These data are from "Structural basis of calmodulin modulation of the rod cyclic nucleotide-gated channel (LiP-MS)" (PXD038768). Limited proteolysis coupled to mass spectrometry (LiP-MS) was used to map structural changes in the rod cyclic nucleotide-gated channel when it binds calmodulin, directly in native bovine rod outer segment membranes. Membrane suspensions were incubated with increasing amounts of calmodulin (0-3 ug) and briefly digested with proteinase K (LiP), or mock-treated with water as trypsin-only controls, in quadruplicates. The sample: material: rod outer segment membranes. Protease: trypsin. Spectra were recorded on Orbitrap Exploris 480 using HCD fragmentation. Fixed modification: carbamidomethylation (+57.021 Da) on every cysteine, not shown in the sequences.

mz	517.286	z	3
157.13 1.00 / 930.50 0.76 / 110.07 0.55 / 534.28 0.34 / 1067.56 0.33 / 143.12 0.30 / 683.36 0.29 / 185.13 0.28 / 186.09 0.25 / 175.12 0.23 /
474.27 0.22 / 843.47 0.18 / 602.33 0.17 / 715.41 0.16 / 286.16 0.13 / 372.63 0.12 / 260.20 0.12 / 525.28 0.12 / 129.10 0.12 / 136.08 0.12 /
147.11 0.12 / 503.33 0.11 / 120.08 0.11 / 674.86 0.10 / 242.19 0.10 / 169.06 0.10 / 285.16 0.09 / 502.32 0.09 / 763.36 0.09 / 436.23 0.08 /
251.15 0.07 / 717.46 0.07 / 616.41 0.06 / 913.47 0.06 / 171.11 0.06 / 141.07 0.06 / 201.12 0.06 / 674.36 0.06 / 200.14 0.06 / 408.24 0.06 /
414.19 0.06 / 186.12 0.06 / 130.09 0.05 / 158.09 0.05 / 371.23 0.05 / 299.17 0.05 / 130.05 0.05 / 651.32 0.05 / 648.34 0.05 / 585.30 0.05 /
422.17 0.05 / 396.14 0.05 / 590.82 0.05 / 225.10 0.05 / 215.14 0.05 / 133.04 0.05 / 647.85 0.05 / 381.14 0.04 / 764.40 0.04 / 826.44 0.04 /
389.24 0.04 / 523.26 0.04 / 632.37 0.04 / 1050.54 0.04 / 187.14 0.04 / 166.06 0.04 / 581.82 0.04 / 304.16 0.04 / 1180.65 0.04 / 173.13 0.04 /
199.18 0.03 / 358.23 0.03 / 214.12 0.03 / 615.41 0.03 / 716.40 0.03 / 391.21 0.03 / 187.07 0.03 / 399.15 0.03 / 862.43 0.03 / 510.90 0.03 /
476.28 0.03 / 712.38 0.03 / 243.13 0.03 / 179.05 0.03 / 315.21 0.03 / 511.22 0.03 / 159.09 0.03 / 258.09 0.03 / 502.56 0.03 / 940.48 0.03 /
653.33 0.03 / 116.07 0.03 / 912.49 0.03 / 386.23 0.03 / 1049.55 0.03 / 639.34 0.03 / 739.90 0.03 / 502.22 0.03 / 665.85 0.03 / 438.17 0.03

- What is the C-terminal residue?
  R, that is, arginine.

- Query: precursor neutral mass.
  1548.836 Da, the result of (m/z minus 1.00728) times 3.

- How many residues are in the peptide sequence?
  A total of 14 residues.

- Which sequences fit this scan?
  1) ALANIHSQLQGLER (confidence 99%)

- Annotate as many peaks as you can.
  a2 at 157.13, y8 at 930.50, H immonium at 110.07, y9^2+ at 534.28, y9 at 1067.56, int GL-28 at 143.12, y12^2+ at 683.36, b2 at 185.13, int AN at 186.09, y1 at 175.12, y4 at 474.27, y7 at 843.47, y5 at 602.33, y6 at 715.41, y9-18^2+ at 525.28, y12-17^2+ at 674.86, int ANIH at 436.23, int IH at 251.15, y8-17 at 913.47, int GL at 171.11, y12-18^2+ at 674.36, y1-17 at 158.09, int LAN at 299.17, y11^2+ isotope at 648.34, y5-17 at 585.30, y10^2+ at 590.82, int HS at 225.10, int LE-28 at 215.14, y11^2+ at 647.85, y7-17 at 826.44, y9-17 at 1050.54, y10-18^2+ at 581.82, y2 at 304.16, y10 at 1180.65, int LE at 243.13, y8-18 at 912.49, y9-18 at 1049.55, y11-17^2+ at 639.34, y13^2+ at 739.90

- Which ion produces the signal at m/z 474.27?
  m/z 474.27, ion y4, the last 4 residues (GLER), charge 1+.